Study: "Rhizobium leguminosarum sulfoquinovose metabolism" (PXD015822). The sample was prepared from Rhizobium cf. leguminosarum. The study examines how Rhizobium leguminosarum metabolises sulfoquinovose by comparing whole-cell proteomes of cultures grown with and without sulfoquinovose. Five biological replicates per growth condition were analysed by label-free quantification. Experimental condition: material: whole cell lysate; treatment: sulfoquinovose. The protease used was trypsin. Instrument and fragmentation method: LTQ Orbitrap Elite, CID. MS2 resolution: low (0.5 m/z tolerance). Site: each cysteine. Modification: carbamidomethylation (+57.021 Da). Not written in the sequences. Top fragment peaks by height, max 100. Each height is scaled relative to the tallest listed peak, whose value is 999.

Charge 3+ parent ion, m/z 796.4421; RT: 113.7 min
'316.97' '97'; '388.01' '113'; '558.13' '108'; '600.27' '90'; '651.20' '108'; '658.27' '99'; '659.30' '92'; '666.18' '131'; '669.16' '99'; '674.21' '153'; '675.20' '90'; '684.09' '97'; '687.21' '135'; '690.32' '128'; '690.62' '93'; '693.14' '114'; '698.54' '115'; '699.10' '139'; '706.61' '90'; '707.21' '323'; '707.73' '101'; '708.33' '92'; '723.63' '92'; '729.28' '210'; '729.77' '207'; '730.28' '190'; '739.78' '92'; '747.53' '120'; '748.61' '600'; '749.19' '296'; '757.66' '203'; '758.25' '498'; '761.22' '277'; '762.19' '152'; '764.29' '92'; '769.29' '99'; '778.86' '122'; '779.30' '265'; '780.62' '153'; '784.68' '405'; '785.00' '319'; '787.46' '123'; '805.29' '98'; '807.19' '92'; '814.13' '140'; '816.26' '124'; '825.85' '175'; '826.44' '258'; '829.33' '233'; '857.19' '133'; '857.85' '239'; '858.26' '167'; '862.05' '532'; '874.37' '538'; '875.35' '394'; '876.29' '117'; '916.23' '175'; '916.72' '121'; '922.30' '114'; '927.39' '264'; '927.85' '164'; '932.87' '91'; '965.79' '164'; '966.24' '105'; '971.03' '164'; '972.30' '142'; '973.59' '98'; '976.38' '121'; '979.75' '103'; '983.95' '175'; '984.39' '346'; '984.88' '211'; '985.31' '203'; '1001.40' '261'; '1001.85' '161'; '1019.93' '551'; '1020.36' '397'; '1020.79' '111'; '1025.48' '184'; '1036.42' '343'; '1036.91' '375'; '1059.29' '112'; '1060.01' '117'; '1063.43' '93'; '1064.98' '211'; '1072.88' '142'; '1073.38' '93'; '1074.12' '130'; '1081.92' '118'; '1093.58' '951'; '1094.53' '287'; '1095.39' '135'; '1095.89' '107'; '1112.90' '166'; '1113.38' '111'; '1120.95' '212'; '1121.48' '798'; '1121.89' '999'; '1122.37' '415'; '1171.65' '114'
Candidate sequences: {"KAMLEDIAILTGGTVISEDLGIK": "98%"}
Calculated monoisotopic mass: 2386.3029 Da
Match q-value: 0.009
Measured neutral mass: 2386.304 Da
Residues the ladder does not order: K1-A8, I9-T14, G21-I22
Peak labels:
674.21  y_6
748.61  b_15-18^2+
757.66  b_15^2+
758.25  y_15^2+
761.22  y_7
762.19  y_7 13C
814.13  b_16^2+
874.37  y_8
922.30  b_18^2+
973.59  y_9
979.75  b_19^2+
1036.42  b_20^2+
1121.48  b_22^2+